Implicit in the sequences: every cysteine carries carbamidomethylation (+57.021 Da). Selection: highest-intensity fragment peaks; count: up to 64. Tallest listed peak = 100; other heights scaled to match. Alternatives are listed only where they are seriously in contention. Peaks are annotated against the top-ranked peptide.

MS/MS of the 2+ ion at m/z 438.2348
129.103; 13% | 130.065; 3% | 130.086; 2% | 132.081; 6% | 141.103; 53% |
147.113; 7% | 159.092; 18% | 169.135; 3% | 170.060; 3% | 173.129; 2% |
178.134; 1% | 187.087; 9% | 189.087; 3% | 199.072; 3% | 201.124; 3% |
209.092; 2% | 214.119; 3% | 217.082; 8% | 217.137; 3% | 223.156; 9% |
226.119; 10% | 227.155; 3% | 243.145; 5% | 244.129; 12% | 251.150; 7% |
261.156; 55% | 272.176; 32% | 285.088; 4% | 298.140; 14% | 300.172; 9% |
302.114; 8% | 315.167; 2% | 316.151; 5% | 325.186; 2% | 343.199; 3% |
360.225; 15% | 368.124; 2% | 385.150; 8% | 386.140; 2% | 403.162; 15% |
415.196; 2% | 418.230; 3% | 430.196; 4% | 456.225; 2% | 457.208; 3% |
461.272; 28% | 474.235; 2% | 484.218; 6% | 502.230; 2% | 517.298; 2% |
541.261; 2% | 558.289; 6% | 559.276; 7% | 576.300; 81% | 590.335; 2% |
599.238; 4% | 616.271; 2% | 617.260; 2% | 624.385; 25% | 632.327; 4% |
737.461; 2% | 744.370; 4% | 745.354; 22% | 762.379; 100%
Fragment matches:
ion	m/z
y1 +K	147.113
y2 +N	261.156
y3 +V	360.225
y4 +T	461.272
y5 +D	576.300
y6 +W	762.379
b2 +IW	300.172
b3 +D	415.196
y1-H2O	129.103
y1-NH3	130.086
y2-H2O	243.145
y2-NH3	244.129
y3-NH3	343.199
y5-H2O	558.289
y5-NH3	559.276
y6-H2O	744.370
y6-NH3	745.354
a2	272.176
internal TV-CO	173.129
internal DT-CO	189.087
internal DT-H2O	199.072
internal TV	201.124
internal VN	214.119
internal DT	217.082
internal DTV-H2O	298.140
internal WD	302.114
internal TVN	315.167
internal DTV	316.151
internal WDT-H2O	385.150
internal WDT	403.162
internal DTVN	430.196
internal WDTV	502.230
imm. W	159.092
Rank 1: IWDTVNK
P(correct): 99%
Competing matches: none close
Molecular formula: C40H62N10O12 | Theoretical neutral mass: 874.4549 Da | Observed mass: 874.455 Da | Residues the ladder does not order: none

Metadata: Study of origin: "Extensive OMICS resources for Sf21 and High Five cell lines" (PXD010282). Organisms in this study: Spodoptera frugiperda and Trichoplusia ni. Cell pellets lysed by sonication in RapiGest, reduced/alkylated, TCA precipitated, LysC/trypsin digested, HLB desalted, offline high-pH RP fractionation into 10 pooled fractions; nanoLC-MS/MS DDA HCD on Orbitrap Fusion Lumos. Conditions of this sample: strain: High Five; material: cells; extract: tryptic peptides, high pH reversed-phase prefractionated; method: MaxQuant Andromeda peak list, HCD FTMS. Enzyme: trypsin. Processing: isotope clusters collapsed and converted to charge 1; other peaks left as measured.